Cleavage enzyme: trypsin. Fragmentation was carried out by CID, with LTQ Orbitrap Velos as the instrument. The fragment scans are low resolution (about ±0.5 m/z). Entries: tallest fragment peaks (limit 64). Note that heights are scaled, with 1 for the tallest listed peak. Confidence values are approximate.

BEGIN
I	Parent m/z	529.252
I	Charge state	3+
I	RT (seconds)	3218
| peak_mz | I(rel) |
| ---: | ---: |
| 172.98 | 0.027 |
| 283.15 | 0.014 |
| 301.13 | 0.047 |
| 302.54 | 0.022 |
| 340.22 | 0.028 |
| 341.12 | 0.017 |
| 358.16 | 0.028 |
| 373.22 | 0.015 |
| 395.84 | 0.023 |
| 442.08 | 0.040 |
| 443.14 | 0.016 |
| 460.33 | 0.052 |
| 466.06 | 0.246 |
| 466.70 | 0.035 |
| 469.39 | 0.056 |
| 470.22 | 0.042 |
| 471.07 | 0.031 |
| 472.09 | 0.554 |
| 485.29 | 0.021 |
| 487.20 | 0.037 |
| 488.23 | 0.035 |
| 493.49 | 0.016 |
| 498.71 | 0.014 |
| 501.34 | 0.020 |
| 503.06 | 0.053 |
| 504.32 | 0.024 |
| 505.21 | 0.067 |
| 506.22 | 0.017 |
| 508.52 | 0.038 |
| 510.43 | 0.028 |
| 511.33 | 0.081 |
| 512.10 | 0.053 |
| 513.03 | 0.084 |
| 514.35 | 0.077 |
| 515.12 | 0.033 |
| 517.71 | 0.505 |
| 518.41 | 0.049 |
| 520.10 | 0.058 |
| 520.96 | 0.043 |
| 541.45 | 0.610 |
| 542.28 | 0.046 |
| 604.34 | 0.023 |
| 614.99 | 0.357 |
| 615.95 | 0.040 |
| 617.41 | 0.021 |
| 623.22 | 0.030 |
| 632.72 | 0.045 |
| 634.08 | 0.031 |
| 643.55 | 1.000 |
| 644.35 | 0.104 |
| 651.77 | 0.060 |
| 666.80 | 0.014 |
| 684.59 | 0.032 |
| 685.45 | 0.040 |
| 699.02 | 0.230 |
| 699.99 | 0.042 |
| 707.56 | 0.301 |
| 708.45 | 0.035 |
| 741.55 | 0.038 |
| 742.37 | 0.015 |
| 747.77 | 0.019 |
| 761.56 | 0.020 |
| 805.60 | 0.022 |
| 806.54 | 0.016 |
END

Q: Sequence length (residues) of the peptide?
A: Residue count: 14.

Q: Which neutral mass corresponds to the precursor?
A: With 1.00728 as the proton mass, (m/z − 1.00728) × 3 = 1584.734 Da.

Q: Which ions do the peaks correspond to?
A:
604.34	y5
469.39	y7++
513.03	y8++
541.45	y9++
614.99	y10++
643.55	y11++
707.56	y12++
472.09	y12+++
172.98	b2
301.13	b3
358.16	b4
505.21	b5
466.06	y12-H2O+++
487.20	b5-H2O
506.22	b5 iso1

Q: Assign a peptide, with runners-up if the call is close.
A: GDQGFGSFWSDVKR [0.99]

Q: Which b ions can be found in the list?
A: b2, b3, b4 and b5.